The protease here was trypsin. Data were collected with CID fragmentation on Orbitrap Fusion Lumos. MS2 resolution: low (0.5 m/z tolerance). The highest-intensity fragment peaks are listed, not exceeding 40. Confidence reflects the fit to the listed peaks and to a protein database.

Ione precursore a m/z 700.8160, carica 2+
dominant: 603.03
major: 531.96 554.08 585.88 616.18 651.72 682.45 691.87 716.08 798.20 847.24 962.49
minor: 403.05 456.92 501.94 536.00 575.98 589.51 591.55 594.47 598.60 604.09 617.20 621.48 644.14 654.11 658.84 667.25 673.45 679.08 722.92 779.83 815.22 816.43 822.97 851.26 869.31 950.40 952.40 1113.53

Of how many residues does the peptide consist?
Peptide length = 12 residues.

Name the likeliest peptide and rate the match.
FGSFDMLAENNR (prob. 99%)

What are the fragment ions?
403.05: y3
531.96: y4
603.03: y5
716.08: y6
847.24: y7
962.49: y8
598.60: y10^2+
554.08: b5
798.20: b7
869.31: b8
536.00: b5-H2O
667.25: b6-H2O
851.26: b8-H2O
691.87: prec-H2O^2+
604.09: y5 isotope

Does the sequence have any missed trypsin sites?
No missed cleavages.

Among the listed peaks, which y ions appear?
y3, y4, y5, y6, y7, y8 and y10.